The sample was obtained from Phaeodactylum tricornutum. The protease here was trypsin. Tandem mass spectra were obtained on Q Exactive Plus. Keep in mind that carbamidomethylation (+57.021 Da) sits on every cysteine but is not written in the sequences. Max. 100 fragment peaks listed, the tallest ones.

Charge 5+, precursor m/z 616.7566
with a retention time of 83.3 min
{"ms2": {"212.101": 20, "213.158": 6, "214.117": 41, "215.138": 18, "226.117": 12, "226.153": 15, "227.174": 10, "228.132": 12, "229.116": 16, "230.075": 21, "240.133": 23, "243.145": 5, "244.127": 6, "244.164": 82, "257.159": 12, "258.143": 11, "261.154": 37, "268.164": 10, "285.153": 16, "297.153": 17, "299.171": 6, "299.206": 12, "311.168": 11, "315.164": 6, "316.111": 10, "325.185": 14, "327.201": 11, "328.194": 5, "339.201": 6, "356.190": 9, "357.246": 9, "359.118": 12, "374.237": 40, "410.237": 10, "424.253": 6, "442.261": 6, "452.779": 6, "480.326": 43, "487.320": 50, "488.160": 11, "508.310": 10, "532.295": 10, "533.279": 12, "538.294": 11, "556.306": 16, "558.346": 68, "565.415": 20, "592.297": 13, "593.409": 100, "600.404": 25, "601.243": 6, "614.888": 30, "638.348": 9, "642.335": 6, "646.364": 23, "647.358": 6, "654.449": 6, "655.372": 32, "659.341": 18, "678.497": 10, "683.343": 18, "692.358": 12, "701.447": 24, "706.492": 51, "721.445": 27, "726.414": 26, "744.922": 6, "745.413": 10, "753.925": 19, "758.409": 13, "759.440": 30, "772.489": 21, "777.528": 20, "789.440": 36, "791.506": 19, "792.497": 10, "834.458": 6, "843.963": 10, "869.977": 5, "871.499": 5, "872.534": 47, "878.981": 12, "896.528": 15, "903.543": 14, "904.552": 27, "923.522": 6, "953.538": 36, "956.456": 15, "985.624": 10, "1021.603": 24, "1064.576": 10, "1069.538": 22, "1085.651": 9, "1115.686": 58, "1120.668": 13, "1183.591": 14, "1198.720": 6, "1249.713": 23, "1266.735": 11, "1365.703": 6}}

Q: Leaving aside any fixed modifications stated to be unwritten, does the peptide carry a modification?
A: None.

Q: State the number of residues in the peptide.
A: 30 amino acid residues.

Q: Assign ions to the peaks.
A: 244.164 y2 +PK, 357.246 y3 +L, 654.449 y6 +AIL, 791.506 y7 +H, 1115.686 y10 +PNI, 558.346 y10^2, 614.888 y11^2 +L, 721.445 y14^2 +GGV, 230.075 b2 +ND, 359.118 b3 +E, 488.160 b4 +E, 601.243 b5 +L, 956.456 b8 +NKL, 1069.538 b9 +L, 1183.591 b11 +GG, 592.297 b11^2, 692.358 b13^2 +VT, 226.153 y2-H2O, 1365.703 b13-H2O, 683.343 b13-H2O^2, 214.117 internal GGV, 228.132 internal LGG, 240.133 internal GVT-H2O, 258.143 internal GVT, 285.153 internal AGGV, 315.164 internal GGVT, 325.185 internal LPN, 327.201 internal LGGV, 424.253 internal VLPN, 533.279 internal PNIHA, 646.364 internal PNIHAI

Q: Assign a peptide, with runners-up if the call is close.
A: NDEELNKLLGGVTIAAGGVLPNIHAILLPK
Estimated probability: 0.99
Alternatives: none
Probable co-eluting peptide: RPLLIIAEDVEKEALATLILNK, charge 4, m/z 616.37; its peaks: 261.154 y2, 374.237 y3, 480.326 b4, 487.320 y4, 593.409 b5, 600.404 y5, 701.447 y6, 706.492 b6, 772.489 y7, 777.528 b7, 1021.603 b9, 1085.651 y10, 1120.668 b10, 1249.713 b11